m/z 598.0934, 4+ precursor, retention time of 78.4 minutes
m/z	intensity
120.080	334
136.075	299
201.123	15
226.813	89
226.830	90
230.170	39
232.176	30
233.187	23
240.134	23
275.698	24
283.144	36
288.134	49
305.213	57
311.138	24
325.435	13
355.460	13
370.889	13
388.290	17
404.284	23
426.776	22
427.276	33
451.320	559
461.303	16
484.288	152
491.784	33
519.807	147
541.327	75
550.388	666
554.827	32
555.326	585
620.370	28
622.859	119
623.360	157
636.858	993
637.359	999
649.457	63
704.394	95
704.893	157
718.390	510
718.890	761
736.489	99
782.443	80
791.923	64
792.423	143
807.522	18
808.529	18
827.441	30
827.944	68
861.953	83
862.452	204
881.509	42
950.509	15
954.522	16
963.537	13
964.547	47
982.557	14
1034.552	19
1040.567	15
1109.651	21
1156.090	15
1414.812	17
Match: [TMTpro]-K[TMTpro]DDAAYYFASVVK[TMTpro]
Match confidence: 99%
Formula: C93[13C]21H176N18[15N]6O30
Theoretical neutral mass: 2388.3511 Da
Precursor error: -2.8 ppm
Matched intensity: 80%
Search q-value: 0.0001
Measured neutral mass: 2388.344 Da
Residues the ladder does not order: K1-D2
Fragment annotation: 120.080 -> imm. F | 136.075 -> imm. Y | 275.698 -> y2 2+ | 283.144 -> int YF-CO | 305.213 -> cleaved tag | 311.138 -> int YF | 426.776 -> b2 2+ | 451.320 -> y1 | 484.288 -> b3 2+ | 519.807 -> b4 2+ | 550.388 -> y2 | 555.326 -> b5 2+ | 636.858 -> b6 2+ | 637.359 -> b6 2+ 13C | 649.457 -> y3 | 718.390 -> b7 2+ | 718.890 -> b7 2+ 13C | 736.489 -> y4 | 791.923 -> b8 2+ | 807.522 -> y5 | 808.529 -> y5 13C | 827.441 -> b9 2+ | 861.953 -> b10-H2O 2+ | 862.452 -> b10-NH3 2+ | 1109.651 -> b5

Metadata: enzyme=trypsin. Instrument: Orbitrap Fusion Lumos.